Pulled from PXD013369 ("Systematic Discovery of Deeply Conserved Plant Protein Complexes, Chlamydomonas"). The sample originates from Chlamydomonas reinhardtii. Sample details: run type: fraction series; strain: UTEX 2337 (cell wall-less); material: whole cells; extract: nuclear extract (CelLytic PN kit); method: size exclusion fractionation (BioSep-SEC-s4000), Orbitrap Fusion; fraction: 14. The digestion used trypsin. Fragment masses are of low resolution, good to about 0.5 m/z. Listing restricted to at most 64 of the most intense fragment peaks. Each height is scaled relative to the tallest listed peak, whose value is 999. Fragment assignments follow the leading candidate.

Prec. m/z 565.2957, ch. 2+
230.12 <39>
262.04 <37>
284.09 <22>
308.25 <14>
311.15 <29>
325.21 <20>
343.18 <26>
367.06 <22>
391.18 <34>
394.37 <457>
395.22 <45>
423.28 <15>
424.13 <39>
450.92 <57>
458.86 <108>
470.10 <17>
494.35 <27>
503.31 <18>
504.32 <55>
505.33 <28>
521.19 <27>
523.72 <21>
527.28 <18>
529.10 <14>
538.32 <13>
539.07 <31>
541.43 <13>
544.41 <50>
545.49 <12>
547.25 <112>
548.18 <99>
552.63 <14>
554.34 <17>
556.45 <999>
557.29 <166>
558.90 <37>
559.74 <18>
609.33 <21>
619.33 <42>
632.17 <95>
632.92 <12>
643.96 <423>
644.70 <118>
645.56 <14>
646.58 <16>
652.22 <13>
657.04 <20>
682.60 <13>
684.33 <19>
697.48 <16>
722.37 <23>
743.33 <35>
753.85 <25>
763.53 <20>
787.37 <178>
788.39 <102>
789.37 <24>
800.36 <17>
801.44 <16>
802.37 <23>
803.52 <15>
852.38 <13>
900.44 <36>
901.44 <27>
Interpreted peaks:
262.04,y2
391.18,y3
504.32,y4
619.33,y5
787.37,y7
394.37,y7 2+
900.44,y8
450.92,y8 2+
230.12,b2
343.18,b3
494.35,b5-NH3
609.33,b6-NH3
722.37,b7-NH3
556.45,precursor-H2O 2+
788.39,y7 13C
901.44,y8 13C
Candidates, best first:
1. QTLPADLESR - 99%
PTMs: none; Elemental formula: C47H80N14O18; Share of listed intensity explained: 52%; Cleavages seen: 6 of 9; Organism: Chlamydomonas reinhardtii